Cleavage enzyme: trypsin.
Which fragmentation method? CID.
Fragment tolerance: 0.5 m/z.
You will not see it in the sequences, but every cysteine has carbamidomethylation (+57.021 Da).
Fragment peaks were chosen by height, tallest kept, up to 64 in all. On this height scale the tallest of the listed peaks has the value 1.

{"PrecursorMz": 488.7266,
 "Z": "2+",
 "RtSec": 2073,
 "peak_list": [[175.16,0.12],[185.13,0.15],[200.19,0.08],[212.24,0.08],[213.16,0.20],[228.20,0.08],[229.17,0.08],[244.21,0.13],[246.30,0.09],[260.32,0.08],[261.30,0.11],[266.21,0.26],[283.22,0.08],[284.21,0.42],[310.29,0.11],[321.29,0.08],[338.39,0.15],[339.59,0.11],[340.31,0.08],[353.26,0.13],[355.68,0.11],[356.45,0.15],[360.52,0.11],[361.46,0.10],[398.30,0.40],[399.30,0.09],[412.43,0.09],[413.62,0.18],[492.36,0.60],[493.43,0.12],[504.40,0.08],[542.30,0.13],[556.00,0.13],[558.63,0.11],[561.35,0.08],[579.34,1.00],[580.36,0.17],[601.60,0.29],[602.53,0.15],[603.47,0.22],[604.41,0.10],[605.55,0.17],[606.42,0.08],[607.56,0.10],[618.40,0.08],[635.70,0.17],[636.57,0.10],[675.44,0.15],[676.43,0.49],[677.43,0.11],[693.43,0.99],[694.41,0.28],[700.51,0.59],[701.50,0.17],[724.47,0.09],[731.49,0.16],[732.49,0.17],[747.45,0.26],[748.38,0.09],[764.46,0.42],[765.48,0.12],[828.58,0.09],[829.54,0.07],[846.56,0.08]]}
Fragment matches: 175.16 y(1) +R, 492.36 y(4) +GPY, 579.34 y(5) +S, 693.43 y(6) +N, 764.46 y(7) +A, 213.16 b(2) +DP, 284.21 b(3) +A, 398.30 b(4) +N, 542.30 b(6) +SG, 561.35 y(5)-H2O, 675.44 y(6)-H2O, 676.43 y(6)-NH3, 747.45 y(7)-NH3, 266.21 b(3)-H2O, 185.13 a(2), 338.39 y(2) or y(6)-H2O^2, 399.30 b(4) 13C, 493.43 y(4) 13C, 580.36 y(5) 13C, 677.43 y(6)-NH3 13C, 694.41 y(6) 13C, 748.38 y(7)-NH3 13C, 765.48 y(7) 13C
Putative IDs:
1. DPANSGPYR [near certain]
Formula: C41H61N13O15
Explained intensity: 56%
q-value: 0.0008